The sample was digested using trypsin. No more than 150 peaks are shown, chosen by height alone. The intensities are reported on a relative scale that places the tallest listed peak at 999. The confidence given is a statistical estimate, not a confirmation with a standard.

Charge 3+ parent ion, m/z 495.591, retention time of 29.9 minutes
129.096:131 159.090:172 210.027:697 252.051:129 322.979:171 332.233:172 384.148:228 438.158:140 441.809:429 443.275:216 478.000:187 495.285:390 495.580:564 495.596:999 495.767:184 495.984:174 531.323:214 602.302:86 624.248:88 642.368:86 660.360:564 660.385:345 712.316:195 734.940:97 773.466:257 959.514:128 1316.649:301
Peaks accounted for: 332.233 y3, 531.323 y5, 660.360 y6, 773.466 y7, 959.514 y8, 1316.649 y12, 712.316 b7, 642.368 y6-H2O, 438.158 b5-NH3, 384.148 internal PNGD, 159.090 imm. W
Possible sequences:
1. APNGDAWIEAQGKK | 0.90
Modifications: none
Molecular formula: C65H101N19O21
Calculated mass: 1483.7419 Da
Intensity explained: 33%
Bonds covered: 6 of 13
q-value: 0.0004
Order not fixed by the main ion series: A1-P2, N3-A6, A10-Q11, G12-K14